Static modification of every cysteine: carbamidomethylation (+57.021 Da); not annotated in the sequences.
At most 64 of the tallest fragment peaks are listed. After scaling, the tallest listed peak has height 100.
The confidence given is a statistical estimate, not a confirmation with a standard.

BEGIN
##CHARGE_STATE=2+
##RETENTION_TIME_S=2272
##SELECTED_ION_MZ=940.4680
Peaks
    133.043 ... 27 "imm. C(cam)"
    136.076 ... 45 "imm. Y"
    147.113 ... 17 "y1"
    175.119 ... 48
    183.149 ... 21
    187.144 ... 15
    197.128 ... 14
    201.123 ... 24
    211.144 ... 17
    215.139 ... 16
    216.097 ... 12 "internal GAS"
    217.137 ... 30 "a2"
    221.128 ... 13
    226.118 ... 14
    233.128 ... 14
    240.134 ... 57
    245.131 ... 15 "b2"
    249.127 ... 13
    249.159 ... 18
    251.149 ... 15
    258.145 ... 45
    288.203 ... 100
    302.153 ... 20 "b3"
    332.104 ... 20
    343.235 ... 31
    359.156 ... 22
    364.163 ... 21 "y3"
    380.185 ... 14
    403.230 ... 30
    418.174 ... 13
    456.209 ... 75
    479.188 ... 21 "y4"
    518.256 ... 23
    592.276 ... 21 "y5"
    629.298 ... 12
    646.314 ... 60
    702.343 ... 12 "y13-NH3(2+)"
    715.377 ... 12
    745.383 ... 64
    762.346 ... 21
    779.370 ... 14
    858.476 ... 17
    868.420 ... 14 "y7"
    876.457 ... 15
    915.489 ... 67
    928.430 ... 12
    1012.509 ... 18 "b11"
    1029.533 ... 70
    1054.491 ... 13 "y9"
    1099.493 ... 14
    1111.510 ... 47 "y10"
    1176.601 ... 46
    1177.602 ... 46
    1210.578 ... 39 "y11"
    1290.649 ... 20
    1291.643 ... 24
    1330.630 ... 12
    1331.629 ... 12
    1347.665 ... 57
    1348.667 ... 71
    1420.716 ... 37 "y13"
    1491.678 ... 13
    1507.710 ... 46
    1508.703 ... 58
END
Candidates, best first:
  MIGASPIVGGEYIIDCGK (prob. 99%)
Modifications: only the fixed ones
Intensity explained: 22%
Residues the ladder does not order: M1-I2, A4-S5, P6-I7, G10-E11, Y12-I13, C16-G17

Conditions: Taxonomy: Pocillopora acuta. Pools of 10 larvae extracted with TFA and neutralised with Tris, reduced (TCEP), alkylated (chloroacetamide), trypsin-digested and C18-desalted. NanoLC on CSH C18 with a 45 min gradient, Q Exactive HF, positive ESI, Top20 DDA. Sample details: material: whole larvae (pool of 10); time: stage 4 settler. Enzymatic digestion was performed using trypsin. Fragmentation was carried out by HCD, with Q Exactive HF as the instrument.